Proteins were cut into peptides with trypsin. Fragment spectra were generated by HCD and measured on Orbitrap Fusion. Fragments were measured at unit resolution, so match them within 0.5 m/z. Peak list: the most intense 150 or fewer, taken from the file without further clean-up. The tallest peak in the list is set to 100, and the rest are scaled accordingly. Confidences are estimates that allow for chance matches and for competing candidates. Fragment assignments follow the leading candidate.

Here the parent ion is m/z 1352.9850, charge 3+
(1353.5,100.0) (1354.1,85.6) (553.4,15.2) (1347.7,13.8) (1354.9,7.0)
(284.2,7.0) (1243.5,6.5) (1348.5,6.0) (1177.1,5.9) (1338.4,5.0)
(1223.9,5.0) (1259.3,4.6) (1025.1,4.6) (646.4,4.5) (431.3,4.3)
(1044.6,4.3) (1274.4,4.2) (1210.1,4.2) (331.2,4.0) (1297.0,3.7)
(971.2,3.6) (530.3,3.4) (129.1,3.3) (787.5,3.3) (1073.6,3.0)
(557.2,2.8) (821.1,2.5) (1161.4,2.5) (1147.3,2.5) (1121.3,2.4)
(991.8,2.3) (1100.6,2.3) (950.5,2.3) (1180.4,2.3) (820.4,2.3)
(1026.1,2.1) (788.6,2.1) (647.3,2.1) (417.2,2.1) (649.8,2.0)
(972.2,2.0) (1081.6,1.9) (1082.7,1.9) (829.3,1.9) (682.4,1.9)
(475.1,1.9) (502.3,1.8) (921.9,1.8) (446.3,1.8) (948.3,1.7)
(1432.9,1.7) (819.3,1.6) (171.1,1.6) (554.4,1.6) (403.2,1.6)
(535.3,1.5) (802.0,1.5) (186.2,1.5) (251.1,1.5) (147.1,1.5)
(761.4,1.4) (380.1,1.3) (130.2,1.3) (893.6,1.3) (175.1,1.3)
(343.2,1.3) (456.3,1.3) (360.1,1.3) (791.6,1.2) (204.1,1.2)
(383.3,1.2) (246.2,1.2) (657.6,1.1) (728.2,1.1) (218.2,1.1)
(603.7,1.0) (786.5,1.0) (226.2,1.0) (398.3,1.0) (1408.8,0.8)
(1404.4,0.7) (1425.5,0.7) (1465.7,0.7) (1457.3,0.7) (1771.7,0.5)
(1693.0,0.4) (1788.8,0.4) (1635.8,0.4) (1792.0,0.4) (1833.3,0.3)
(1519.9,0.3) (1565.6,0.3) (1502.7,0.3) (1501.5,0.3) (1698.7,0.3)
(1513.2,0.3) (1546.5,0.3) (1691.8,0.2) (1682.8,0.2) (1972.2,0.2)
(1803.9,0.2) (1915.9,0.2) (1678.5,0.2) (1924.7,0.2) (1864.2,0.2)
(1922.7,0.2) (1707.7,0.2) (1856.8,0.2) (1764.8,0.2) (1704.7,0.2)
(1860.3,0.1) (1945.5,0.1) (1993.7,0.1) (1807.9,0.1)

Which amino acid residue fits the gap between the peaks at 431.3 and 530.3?
The distance between the peaks is 99.0, which fits the residue mass of valine (V), 99.1.

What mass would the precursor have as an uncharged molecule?
M = (m/z − 1.00728) × 3 = 4055.933 Da.

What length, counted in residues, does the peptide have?
38 residues long.

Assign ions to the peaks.
284.2	b3
1223.9	y24 2+
646.4	y6
431.3	b4
331.2	y3
530.3	b5
129.1	y1-H2O
787.5	b7
1073.6	y10-NH3
950.5	b8
1180.4	y23 2+
788.6	b7 13C
647.3	y6 13C
1081.6	b9
921.9	b17 2+
446.3	y4
171.1	b2
147.1	y1
761.4	y7
218.2	y2
1635.8	y31 2+
1803.9	y17

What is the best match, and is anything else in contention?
{"GILFVKEYMNTSEVSSGKPVSSHCDSPSSIEDSLDLAK": 0.98}

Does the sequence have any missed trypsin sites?
Cleavage was missed after K6, for a total of 1.